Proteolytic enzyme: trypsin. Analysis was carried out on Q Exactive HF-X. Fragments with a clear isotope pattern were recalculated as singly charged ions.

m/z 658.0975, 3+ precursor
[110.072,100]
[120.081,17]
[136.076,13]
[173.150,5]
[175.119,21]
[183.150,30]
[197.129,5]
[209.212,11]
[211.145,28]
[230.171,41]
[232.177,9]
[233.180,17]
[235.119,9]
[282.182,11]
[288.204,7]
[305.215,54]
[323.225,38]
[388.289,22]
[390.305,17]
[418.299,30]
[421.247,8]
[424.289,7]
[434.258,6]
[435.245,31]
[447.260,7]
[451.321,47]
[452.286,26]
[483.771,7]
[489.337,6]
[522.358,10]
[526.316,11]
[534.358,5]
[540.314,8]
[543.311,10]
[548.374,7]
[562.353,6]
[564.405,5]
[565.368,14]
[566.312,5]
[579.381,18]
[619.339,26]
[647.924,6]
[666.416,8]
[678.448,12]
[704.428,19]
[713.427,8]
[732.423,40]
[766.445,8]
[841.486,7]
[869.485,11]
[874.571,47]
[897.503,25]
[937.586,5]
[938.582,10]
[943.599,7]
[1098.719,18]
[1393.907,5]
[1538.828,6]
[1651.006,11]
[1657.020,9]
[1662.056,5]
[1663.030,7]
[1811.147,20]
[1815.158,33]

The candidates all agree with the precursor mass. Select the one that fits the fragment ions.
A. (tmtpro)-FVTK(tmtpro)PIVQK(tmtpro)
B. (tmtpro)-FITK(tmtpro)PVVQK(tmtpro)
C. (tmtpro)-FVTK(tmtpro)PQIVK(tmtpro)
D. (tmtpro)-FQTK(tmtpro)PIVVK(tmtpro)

The answer is B. How many b and y ions does each candidate match? 6 for A, 10 for B, 2 for C and 2 for D.

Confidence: near certain
Annotation: 120.081 imm. F; 305.215 intact tag; 424.289 a1; 451.321 y1; 452.286 b1; 562.353 y2-NH3; 565.368 b2; 579.381 y2; 647.924 b6++; 666.416 b3; 678.448 y3; 874.571 y5; 1098.719 b4; 1393.907 b7